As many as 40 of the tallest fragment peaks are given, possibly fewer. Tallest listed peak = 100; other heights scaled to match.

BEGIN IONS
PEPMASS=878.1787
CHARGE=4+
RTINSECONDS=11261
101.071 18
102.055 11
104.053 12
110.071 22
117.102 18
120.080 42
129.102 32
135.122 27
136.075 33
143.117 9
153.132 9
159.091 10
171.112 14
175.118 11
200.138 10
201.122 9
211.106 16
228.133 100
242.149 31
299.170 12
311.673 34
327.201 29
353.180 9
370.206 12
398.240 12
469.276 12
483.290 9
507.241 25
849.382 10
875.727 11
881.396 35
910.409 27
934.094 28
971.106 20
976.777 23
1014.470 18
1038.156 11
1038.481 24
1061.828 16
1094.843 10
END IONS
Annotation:
175.118,y1 +R
311.673,y5 2+
507.241,y8 2+ +EFD
881.396,y22 3+
910.409,y23 3+ +S
934.094,y24 3+ +A
976.777,y25 3+ +Q
1014.470,y26 3+ +L
1038.156,y27 3+ +A
1061.828,y28 3+ +A
1094.843,y29 3+ +V
228.133,b2 +VQ
327.201,b3 +V
398.240,b4 +A
469.276,b5 +A
211.106,b2-NH3
200.138,a2
143.117,int. VA-CO
171.112,int. VA
242.149,int. LQ
299.170,int. QVA
353.180,int. ASPP
370.206,int. QVAA
101.071,imm(Q)
102.055,imm(E)
104.053,imm(M)
120.080,imm(F)
Putative IDs:
- VQVAALQASPPLDQDDRAFEVMDEFDGRSFR	90%
PTMs: none; Formula: C152H233N43O51S; Calculated monoisotopic mass: 3508.6681 Da; Matched intensity: 71%; Bond coverage: 11 of 30; Taxon: Homo sapiens; Residues whose order the peaks leave open: V1-Q2, P10-D23, E24-D26, G27-F30

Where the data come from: Source organism: Homo sapiens. Proteins were digested with trypsin. Fragmented using HCD.